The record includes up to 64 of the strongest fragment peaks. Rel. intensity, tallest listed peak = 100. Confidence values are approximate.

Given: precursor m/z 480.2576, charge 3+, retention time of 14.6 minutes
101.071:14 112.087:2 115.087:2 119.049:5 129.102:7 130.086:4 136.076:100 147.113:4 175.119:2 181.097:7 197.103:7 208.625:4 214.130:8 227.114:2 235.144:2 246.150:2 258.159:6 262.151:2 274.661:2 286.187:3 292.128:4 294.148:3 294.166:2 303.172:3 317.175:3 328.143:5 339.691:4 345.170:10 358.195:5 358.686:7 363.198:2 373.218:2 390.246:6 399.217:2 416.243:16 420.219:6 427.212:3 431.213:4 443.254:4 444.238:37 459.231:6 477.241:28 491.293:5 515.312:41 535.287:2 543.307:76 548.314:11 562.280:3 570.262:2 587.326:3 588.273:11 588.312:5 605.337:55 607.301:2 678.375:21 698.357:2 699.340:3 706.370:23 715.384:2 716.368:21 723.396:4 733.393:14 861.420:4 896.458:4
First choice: GRMVVYQGGTSRK 99%
Molecular formula: C60H103N21O18S; Precursor mass error: -0.1 ppm; Explained intensity: 81%; Bonds covered: 10 of 12; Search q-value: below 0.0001; Source protein: Villin-1 (Vil1, Q62468); Organism: Mus musculus; Order taken from the database: G1-R2, S11-R12
Peak annotations:
101.071 14 imm. Q
112.087 2 imm. R-NH3
115.087 2 ?
119.049 5 ?
129.102 7 y1-H2O
130.086 4 y1-NH3
136.076 100 imm. Y
147.113 4 y1
175.119 2 ?
181.097 7 ?
197.103 7 b2-NH3
208.625 4 ?
214.130 8 b2
227.114 2 ?
235.144 2 ?
246.150 2 y4 2+
258.159 6 ?
262.151 2 ?
274.661 2 y5 2+
286.187 3 y2-NH3
292.128 4 internal YQ
294.148 3 ?
294.166 2 y6-H2O 2+
303.172 3 y6 2+
317.175 3 a3
328.143 5 b3-NH3
339.691 4 ?
345.170 10 b3
358.195 5 y7-H2O 2+
358.686 7 y7-NH3 2+
363.198 2 ?
373.218 2 y3-NH3
390.246 6 y3
399.217 2 ?
416.243 16 a4
420.219 6 ?
427.212 3 b4-NH3
431.213 4 ?
443.254 4 ?
444.238 37 b4
459.231 6 ?
477.241 28 ?
491.293 5 y4
515.312 41 a5
535.287 2 ?
543.307 76 b5
548.314 11 y5
562.280 3 ?
570.262 2 ?
587.326 3 y6-H2O
588.273 11 ?
588.312 5 y6-NH3
605.337 55 y6
607.301 2 ?
678.375 21 a6
698.357 2 ?
699.340 3 ?
706.370 23 b6
715.384 2 y7-H2O
716.368 21 y7-NH3
723.396 4 ?
733.393 14 y7
861.420 4 ?
896.458 4 y8

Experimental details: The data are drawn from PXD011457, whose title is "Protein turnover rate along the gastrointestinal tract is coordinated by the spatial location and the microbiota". The sample was taken from Mus musculus. Conditions of this sample: fraction: SAX fraction pH 11. Cleavage enzyme: trypsin. Fragment ions were generated by HCD.